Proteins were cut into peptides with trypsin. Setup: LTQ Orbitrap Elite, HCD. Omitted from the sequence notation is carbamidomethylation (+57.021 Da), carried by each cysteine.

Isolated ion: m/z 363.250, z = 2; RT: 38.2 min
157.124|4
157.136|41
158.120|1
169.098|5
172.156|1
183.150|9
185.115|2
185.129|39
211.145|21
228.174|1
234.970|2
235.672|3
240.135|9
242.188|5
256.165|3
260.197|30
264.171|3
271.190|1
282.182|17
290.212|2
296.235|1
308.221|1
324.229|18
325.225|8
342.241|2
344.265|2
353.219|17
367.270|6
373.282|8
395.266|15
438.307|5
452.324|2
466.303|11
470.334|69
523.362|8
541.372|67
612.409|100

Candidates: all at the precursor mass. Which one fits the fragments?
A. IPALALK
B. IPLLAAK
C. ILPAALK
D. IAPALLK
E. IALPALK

Choice D (IAPALLK). Tally of matched b and y ions: 6 for A, 3 for B, 5 for C, 9 for D and 7 for E.

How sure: 85%
Annotation: 260.197 y2 | 373.282 y3 | 541.372 y5 | 271.190 y5 2+ | 612.409 y6 | 185.129 b2 | 282.182 b3 | 353.219 b4 | 466.303 b5 | 242.188 y2-H2O | 264.171 b3-H2O | 157.136 a2 | 325.225 a4 | 438.307 a5 | 169.098 int AP | 240.135 int APA | 395.266 int PALL